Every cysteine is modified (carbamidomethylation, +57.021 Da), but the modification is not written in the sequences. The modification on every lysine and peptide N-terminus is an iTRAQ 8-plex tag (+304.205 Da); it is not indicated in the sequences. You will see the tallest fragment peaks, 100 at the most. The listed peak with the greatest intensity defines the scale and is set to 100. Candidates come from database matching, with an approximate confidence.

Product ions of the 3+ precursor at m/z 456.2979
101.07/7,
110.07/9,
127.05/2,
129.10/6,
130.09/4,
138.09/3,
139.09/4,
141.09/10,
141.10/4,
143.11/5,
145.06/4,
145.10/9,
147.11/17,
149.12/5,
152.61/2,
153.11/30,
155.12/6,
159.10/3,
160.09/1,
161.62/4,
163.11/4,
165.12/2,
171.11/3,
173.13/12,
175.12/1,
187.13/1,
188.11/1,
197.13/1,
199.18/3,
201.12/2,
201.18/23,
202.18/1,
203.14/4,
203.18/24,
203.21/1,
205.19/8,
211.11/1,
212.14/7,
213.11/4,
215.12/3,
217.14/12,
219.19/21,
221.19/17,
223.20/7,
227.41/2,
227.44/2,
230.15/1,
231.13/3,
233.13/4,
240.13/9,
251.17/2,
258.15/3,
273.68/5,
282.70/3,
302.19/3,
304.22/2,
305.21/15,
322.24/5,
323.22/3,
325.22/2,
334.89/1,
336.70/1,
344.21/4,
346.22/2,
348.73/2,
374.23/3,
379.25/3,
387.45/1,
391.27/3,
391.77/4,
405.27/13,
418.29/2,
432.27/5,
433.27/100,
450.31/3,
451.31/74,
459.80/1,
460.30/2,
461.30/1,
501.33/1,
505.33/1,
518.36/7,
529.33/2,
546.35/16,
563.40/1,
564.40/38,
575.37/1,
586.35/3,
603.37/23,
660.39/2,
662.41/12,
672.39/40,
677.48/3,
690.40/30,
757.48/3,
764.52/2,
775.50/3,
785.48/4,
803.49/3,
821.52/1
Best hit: QLGSILK
Estimated confidence: 50%
Next best: QLGSLLK (confidence 50%)
Fragment ions (top candidate): immonium Q at 101.07; internal GS-H2O at 127.05; internal GS at 145.06; internal LG at 171.11; internal LGS-H2O at 240.13; internal LGS at 258.15; y2 2+ at 282.70; whole tag at 305.21; a1 at 405.27; b1 at 433.27; y1 at 451.31; a2 at 518.36; b2-NH3 at 529.33; b2 at 546.35; y2 at 564.40; a3 at 575.37; b3-NH3 at 586.35; b3 at 603.37; a4 at 662.41; b4-H2O at 672.39; y3 at 677.48; b4 at 690.40; y4 at 764.52; a5 at 775.50; b5-H2O at 785.48; b5 at 803.49; y5 at 821.52

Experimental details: This sample is of Capra hircus origin. Sample details: strain: Anhui white goat; material: ovary; itraq mix: prepubertal and pubertal ovaries. Peptides were produced with trypsin as the protease. The measurements were made on Q Exactive HF.